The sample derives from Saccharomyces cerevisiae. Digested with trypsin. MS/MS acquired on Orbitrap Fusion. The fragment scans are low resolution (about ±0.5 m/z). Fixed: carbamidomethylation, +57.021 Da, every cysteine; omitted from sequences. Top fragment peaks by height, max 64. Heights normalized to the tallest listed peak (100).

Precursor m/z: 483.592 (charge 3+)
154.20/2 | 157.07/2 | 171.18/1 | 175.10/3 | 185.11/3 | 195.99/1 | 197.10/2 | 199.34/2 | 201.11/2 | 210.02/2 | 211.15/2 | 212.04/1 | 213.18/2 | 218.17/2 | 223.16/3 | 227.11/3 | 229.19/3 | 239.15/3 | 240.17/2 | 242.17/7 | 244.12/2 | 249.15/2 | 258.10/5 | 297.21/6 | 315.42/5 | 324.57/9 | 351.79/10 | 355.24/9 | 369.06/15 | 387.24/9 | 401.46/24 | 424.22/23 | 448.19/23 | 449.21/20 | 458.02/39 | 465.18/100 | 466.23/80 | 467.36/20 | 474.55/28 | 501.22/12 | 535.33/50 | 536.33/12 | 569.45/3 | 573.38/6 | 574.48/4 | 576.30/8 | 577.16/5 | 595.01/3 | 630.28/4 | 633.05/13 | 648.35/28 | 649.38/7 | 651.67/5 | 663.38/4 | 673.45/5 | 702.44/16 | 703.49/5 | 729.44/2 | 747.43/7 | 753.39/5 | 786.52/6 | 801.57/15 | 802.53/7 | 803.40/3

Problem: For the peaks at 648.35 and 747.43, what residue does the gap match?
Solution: The gap comes to 99.08. The residue that fits is valine (V), residue mass 99.07.

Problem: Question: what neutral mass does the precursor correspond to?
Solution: Mass (neutral) 1447.754 Da, computed as (m/z − 1.00728) × 3.

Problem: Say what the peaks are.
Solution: {"y2 +AK": 218.17, "y4 +DD": 448.19, "y5 +S": 535.33, "y6 +L": 648.35, "y6^2+": 324.57, "y7 +V": 747.43, "b5": 573.38, "b6 +E": 702.44, "b6^2+": 351.79, "b7 +V": 801.57, "b7^2+": 401.46, "b8^2+ +L": 458.02, "b9^2+ +S": 501.22, "y7-18": 729.44, "y5 isotope": 536.33, "y6 isotope": 649.38, "b6 isotope": 703.49, "b7 isotope": 802.53}

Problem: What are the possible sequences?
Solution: KSPIFEVLSDDAK, probability 99%

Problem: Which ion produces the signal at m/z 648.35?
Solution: m/z 648.35 is due to y6, that is, the last 6 residues (LSDDAK), charge 1+.

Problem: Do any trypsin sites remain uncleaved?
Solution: The missed-cleavage count is 1, with no cut after K1.